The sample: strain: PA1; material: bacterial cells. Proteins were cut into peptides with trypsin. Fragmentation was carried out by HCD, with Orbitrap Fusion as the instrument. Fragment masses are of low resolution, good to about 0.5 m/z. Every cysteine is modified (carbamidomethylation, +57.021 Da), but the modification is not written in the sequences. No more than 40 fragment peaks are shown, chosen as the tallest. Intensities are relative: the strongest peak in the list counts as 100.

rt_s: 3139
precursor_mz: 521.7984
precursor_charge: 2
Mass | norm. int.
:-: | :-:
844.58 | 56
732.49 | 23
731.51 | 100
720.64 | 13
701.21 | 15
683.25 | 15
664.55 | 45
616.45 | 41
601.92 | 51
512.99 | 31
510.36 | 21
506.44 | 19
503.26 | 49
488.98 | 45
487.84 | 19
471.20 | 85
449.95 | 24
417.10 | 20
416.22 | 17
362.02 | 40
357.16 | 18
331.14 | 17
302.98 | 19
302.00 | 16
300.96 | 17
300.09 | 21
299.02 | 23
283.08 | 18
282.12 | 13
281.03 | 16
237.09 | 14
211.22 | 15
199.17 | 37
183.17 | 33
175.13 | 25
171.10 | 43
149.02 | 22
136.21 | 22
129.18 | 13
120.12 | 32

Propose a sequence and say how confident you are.
TPLDLSIQR 0.99

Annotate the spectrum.
a2 at 171.10 | y1 at 175.13 | b2 at 199.17 | y3 at 416.22 | y8²⁺ at 471.20 | y4 at 503.26 | precursor-H2O²⁺ at 512.99 | y5 at 616.45 | y6 at 731.51 | y6 iso1 at 732.49 | y7 at 844.58